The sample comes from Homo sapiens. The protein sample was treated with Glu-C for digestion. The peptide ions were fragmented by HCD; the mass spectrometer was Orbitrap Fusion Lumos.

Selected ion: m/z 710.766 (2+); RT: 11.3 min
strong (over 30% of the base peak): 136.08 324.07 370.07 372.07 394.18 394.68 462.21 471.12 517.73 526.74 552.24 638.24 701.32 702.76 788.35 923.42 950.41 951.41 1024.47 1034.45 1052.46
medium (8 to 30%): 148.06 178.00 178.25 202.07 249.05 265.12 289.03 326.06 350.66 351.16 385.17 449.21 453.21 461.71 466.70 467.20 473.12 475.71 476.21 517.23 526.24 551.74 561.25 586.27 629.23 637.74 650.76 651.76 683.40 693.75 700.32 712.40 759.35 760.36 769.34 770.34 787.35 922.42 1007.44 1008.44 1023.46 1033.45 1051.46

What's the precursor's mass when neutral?
1419.517 Da = 2 × (m/z − 1.00728).

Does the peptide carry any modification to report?
Yes; cysteinylation on C9.

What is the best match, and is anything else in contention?
* YERHNSYTC[+119.0041]E [0.90]

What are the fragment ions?
148.06 → y1
370.07 → y2
471.12 → y3
629.23 → y9(2+)
449.21 → b3
586.27 → b4
700.32 → b5
350.66 → b5(2+)
787.35 → b6
394.18 → b6(2+)
950.41 → b7
475.71 → b7(2+)
1051.46 → b8
526.24 → b8(2+)
769.34 → b6-H2O
385.17 → b6-H2O(2+)
466.70 → b7-H2O(2+)
1033.45 → b8-H2O
517.23 → b8-H2O(2+)
265.12 → a2
759.35 → a6
922.42 → a7
1023.46 → a8
324.07 → internal-TC[+119.0041]
136.08 → immonium Y

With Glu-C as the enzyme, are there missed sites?
The sequence shows 1: after E2.